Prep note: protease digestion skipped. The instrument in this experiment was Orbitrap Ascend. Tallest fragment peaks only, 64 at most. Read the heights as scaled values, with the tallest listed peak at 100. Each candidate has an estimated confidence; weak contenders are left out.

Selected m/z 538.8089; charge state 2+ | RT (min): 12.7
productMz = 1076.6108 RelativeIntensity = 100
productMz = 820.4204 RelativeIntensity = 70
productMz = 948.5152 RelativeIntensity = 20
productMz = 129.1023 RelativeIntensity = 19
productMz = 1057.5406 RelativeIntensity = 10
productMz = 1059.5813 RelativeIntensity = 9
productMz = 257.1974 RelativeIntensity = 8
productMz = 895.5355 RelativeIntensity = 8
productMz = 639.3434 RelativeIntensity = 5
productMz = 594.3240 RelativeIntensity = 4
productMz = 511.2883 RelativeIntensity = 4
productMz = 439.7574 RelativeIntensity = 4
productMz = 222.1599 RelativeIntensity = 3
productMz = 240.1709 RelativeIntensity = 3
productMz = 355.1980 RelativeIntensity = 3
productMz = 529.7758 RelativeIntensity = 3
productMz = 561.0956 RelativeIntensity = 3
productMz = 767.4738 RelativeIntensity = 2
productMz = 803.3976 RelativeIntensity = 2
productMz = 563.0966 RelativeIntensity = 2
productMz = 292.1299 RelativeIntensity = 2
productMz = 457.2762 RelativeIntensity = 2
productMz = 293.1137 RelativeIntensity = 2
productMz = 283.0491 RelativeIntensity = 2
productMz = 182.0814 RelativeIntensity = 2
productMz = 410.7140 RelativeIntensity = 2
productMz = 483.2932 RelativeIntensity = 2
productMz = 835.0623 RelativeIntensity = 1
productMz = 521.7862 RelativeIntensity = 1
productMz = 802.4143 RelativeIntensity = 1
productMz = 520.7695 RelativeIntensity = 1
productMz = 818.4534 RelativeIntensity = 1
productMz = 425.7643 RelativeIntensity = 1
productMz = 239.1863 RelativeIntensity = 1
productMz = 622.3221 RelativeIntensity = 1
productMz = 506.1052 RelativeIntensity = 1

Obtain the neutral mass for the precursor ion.
The value is 1075.603 Da, the product of (m/z − 1.00728) and 2.

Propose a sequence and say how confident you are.
* KKPEKGVQY (very strong, 99%)

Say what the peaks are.
182.08 y1+ | 239.19 b2-H2O+ | 240.17 b2-NH3+ | 257.20 b2+ | 292.13 y2-H2O+ | 293.11 y2-NH3+ | 355.20 internal KPE | 410.71 y7++ | 439.76 b8-NH3++ | 483.29 b4+ | 511.29 internal PEKGV | 594.32 y5+ | 639.34 internal PEKGVQ | 767.47 b7+ | 802.41 y7-H2O+ | 803.40 y7-NH3+ | 820.42 y7+ | 895.54 b8+ | 948.52 y8+ | 1076.61 p+